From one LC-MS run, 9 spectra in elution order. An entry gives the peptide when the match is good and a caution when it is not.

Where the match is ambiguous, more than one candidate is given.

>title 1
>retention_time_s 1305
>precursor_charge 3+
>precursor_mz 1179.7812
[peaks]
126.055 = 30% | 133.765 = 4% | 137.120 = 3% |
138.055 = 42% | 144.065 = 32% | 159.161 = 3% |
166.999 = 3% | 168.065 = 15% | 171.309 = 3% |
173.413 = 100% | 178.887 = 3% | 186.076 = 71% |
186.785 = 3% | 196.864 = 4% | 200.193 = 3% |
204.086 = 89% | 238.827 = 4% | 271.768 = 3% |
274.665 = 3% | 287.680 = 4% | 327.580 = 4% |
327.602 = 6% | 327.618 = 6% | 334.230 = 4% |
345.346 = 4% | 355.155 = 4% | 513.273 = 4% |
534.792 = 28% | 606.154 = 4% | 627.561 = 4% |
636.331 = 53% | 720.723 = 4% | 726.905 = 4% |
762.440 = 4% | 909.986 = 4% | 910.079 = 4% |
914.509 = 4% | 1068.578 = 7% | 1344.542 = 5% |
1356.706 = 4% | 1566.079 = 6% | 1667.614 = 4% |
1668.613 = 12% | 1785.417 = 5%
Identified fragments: no assignments
Candidate: no reliable match

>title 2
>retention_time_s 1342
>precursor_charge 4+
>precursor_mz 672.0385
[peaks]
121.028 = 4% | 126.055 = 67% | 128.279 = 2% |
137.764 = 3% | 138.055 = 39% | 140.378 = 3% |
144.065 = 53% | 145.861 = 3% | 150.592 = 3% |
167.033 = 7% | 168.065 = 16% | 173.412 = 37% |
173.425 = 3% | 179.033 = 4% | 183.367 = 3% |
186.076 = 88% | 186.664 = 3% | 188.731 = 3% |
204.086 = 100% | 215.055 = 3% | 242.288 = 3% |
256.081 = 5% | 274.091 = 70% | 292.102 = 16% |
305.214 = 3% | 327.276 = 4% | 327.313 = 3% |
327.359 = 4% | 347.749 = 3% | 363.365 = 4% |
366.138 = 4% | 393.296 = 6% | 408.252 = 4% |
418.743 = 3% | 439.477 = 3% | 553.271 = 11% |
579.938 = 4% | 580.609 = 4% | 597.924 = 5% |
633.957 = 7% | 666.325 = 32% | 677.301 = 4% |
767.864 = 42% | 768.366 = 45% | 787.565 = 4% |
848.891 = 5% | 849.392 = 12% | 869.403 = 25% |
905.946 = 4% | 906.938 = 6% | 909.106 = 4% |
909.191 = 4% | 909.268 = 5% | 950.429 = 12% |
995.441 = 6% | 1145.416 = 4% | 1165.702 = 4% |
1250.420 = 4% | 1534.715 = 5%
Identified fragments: no assignments
Candidate: none found

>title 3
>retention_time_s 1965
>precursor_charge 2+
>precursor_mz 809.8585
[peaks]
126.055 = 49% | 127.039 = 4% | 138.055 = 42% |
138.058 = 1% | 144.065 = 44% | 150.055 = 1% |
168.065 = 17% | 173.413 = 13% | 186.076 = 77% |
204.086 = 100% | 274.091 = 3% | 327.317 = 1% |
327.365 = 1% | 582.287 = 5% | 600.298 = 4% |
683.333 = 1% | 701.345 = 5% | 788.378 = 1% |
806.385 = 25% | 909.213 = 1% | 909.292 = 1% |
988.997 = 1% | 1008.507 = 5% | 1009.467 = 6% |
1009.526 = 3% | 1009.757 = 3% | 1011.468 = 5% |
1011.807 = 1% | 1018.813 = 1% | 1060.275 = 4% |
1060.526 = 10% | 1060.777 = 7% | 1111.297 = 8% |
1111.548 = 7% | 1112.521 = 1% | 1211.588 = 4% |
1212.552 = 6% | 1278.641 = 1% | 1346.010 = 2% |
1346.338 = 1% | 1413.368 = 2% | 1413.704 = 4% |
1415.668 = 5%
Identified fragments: no assignments
Candidate: no confident match

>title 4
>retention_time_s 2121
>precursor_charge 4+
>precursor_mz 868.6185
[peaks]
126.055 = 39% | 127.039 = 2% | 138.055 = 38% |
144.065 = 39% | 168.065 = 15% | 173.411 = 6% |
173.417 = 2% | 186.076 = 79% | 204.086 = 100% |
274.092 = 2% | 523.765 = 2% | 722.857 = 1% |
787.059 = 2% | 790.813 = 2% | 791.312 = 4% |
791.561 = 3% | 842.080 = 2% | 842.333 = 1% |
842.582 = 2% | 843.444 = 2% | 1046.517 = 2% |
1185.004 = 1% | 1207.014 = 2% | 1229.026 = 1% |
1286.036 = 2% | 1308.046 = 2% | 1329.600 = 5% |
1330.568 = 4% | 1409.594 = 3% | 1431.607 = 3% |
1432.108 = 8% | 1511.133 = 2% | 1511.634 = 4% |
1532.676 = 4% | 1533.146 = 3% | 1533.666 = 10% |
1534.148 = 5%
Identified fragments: no assignments
Candidate: unidentified

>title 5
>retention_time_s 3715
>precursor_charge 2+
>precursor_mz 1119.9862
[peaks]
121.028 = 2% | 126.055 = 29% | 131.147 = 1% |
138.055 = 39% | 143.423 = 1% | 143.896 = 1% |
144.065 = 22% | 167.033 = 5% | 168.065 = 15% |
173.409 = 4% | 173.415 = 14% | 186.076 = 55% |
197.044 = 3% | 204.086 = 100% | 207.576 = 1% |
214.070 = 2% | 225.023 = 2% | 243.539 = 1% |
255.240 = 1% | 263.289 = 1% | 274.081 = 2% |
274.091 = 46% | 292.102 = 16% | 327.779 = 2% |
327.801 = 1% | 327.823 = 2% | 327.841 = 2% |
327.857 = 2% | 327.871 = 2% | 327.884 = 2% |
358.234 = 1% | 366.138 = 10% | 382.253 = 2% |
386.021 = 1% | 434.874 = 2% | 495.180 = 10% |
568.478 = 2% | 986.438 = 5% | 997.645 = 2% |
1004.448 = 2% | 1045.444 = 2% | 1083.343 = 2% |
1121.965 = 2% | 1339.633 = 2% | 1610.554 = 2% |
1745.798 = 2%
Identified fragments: no assignments
Candidate: no peptide assigned

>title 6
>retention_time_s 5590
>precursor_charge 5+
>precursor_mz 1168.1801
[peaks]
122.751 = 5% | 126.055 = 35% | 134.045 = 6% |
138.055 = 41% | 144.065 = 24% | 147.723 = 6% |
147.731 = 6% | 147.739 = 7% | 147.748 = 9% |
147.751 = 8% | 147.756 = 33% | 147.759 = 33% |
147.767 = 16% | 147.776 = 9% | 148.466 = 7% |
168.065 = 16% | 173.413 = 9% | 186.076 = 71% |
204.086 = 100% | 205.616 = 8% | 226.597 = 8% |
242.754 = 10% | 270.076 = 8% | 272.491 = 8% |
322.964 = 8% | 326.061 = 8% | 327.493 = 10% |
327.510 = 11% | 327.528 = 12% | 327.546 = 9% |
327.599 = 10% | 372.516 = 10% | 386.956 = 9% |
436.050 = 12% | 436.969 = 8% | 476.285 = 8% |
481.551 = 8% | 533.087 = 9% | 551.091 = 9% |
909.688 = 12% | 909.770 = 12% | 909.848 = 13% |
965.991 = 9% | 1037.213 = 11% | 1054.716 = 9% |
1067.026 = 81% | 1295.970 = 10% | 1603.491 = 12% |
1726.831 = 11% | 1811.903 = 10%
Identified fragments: no assignments
Candidate: unassigned

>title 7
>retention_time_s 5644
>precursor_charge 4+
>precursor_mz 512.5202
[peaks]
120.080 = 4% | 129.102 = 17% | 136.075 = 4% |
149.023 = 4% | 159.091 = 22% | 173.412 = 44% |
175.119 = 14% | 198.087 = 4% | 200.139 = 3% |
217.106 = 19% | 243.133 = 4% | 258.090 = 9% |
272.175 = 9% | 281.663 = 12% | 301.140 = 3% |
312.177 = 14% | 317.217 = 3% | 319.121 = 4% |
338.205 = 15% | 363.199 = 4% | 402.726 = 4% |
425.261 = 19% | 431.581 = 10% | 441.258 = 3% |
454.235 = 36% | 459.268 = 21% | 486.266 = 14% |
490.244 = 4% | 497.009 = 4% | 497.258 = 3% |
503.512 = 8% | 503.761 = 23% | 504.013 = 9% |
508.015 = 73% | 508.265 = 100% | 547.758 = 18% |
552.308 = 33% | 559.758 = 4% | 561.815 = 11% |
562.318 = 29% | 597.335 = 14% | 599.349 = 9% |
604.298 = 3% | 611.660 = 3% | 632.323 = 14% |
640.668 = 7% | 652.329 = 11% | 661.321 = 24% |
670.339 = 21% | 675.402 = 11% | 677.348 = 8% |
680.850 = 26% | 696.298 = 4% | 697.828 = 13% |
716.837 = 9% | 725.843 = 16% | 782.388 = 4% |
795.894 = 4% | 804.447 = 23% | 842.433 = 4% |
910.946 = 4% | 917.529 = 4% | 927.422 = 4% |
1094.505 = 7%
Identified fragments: 508.265 (precursor-NH3++++) | 508.015 (precursor-H2O++++) | 454.235 (y10+++) | 552.308 (y8++) | 562.318 (y4) | 680.850 (y10++) | 804.447 (y6) | 159.091 (immonium W) | 459.268 (y7++) | 670.339 (b6-NH3) | 425.261 (y3) | 338.205 (y5++) | 632.323 (y9++) | 175.119 (y1) | 312.177 (y2) | 281.663 (y4++) | 675.402 (y5) | 258.090 (internal PC[Carbamidomethyl]) | 917.529 (y7) | 402.726 (y6++) | 243.133 (internal IE) | 198.087 (b2-H2O) | 795.894 (y12++) | 927.422 (b8-NH3)
Candidate: QSIKETPC[Carbamidomethyl]WIEIHLHR
Posterior probability: 99%
Mods: carbamidomethylation on C8 | Bonds covered: 11 of 15 | Protein match: Mothers against decapentaplegic homolog 4 (SMAD4, Q13485) | Species: Homo sapiens

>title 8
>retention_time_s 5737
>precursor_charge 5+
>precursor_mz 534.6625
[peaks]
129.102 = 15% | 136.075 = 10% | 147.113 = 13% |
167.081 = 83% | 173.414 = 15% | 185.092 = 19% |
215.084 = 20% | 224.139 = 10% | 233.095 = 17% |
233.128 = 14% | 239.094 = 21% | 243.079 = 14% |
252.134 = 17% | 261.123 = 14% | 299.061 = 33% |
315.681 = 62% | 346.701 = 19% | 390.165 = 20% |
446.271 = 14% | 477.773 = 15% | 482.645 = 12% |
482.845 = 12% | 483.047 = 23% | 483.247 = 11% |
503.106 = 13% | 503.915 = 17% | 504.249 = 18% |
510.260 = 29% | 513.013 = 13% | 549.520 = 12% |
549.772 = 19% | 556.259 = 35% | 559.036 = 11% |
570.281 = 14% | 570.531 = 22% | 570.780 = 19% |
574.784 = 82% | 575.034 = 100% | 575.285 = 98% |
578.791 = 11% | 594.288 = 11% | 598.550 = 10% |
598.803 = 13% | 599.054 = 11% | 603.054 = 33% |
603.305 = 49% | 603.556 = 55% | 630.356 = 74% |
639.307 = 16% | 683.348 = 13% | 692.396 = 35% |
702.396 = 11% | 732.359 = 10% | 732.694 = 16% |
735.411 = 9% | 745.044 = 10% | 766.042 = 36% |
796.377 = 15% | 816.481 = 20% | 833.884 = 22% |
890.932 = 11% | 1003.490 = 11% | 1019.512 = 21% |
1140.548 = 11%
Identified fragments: 630.356 (y6) | 315.681 (y6++) | 766.042 (y19+++) | 510.260 (y9++) | 483.047 (y20^5 13C2) | 1019.512 (y9) | 390.165 (internal PYE) | 570.780 (y10-NH3++ 13C) | 233.095 (a2) | 732.694 (y18+++ 13C) | 129.102 (y1-H2O) | 243.079 (b2-H2O) | 446.271 (y4) | 570.281 (y10-NH3++) | 147.113 (y1) | 683.348 (y17+++) | 482.845 (y20^5 13C) | 482.645 (y20^5) | 890.932 (y15-NH3++) | 483.247 (y20^5 13C3) | 578.791 (y10++) | 136.075 (immonium Y) | 732.359 (y18+++)
Candidate: EMITM[Oxidation]LHYDLLHHPYEPSGNKK
Posterior probability: 85%
Alternative assignments: EM[Oxidation]ITMLHYDLLHHPYEPSGNKK 5%
The peaks do not settle the modification site.
Mods: oxidation on M5 | Bonds covered: 9 of 21 | Protein match: Cell division cycle 5-like protein (CDC5L, Q99459) | Species: Homo sapiens

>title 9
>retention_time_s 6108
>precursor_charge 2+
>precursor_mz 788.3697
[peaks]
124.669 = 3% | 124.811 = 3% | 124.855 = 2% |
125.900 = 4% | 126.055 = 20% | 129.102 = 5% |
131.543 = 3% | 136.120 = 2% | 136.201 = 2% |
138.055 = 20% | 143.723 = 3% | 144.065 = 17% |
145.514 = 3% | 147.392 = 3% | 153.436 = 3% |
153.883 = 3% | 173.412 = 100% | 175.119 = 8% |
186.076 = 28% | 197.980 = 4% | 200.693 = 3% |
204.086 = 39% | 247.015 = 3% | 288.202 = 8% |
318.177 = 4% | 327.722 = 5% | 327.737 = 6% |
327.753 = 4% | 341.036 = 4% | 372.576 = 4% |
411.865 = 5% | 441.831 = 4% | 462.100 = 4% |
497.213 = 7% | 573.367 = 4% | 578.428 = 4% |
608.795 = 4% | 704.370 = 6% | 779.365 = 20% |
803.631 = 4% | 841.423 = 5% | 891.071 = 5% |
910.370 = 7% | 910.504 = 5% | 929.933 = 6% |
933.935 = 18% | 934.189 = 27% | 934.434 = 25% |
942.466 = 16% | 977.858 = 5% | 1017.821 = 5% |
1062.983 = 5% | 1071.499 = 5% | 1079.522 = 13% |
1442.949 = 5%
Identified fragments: no assignments
Candidate: not identified

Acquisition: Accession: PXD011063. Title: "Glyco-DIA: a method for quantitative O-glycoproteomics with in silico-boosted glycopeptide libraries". Organism of origin: Homo sapiens. The protein sample was treated with trypsin for digestion. Spectra from Orbitrap Fusion, fragmentation method HCD.